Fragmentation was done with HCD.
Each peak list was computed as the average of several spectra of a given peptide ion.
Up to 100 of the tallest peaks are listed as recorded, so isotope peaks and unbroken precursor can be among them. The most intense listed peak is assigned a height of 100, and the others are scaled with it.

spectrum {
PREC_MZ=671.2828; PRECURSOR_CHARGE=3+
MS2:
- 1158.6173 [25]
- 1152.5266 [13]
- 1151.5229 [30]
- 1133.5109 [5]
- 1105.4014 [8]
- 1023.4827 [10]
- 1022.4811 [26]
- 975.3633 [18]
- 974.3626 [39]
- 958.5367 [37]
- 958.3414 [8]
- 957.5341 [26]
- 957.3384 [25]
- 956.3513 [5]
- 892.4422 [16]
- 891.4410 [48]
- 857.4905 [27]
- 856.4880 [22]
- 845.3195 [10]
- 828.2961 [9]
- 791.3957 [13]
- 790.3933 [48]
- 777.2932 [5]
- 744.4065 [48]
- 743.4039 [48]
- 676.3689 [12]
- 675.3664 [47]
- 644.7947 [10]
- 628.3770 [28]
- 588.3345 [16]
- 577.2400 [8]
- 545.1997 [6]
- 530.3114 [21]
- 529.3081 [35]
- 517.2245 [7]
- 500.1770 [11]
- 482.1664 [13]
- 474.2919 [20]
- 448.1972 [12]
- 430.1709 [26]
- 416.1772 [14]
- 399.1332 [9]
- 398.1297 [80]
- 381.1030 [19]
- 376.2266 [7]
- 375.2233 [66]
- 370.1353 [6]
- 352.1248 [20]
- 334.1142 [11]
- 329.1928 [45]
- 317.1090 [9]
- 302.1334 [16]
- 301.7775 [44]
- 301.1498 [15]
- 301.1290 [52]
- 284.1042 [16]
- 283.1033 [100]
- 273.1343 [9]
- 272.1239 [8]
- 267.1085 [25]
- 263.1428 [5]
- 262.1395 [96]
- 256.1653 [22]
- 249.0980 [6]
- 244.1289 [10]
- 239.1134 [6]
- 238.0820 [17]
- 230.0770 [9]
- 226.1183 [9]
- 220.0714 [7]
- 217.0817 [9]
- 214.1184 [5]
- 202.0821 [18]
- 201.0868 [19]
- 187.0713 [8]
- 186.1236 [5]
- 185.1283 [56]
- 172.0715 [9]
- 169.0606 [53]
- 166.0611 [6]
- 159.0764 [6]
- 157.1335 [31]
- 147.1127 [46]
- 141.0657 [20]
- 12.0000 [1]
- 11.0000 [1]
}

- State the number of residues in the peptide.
  17 residues in total.

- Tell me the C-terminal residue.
  K = lysine.

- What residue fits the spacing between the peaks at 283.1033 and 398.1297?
  Measured gap 115.0264 versus residue mass 115.0269: a match to aspartate (D).

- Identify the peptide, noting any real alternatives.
  1) E[-18.0106]GNDFYHEM[+15.9949]TDSNVIDK	98%

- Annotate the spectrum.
  m/z 283.1033: b3
m/z 262.1395: y2
m/z 398.1297: b4
m/z 375.2233: y3
m/z 169.0606: b2
m/z 301.1290: internal YH
m/z 790.3933: y7
m/z 891.4410: y8
m/z 675.3664: y6
m/z 147.1127: y1
m/z 974.3626: b8
m/z 430.1709: internal YHE
m/z 267.1085: internal HE
m/z 957.3384: b8-NH3
m/z 474.2919: y4
m/z 141.0657: a2
m/z 381.1030: b4-NH3
m/z 975.3633: b8 isotope
m/z 202.0821: internal SN
m/z 284.1042: b3 isotope
m/z 892.4422: y8 isotope
m/z 588.3345: y5
m/z 302.1334: internal YH isotope
m/z 301.1498: internal SNV
m/z 416.1772: internal DSNV
m/z 791.3957: y7 isotope
m/z 676.3689: y6 isotope
m/z 448.1972: internal FYH
m/z 845.3195: b7
m/z 244.1289: y2-H2O
m/z 217.0817: internal TD
m/z 828.2961: b7-NH3
m/z 230.0770: internal ND
m/z 273.1343: internal YH-CO
m/z 317.1090: internal DSN
m/z 172.0715: internal GN
m/z 399.1332: b4 isotope
m/z 577.2400: internal FYHE
m/z 958.3414: b8-NH3 isotope
m/z 376.2266: y3 isotope
m/z 370.1353: a4
m/z 239.1134: internal HE-CO
m/z 249.0980: internal HE-H2O
m/z 545.1997: b5
m/z 186.1236: internal NV-CO
m/z 263.1428: y2 isotope
m/z 214.1184: internal NV
m/z 956.3513: b8-H2O

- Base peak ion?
  The peak at m/z 283.1033 is assigned to b3, which represents the first 3 residues (EGN), charge 1+.

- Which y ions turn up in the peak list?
  y1, y2, y3, y4, y5, y6, y7 and y8.

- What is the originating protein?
  ATP synthase subunit beta (atpD, P0ABB4), residues 186 to 202.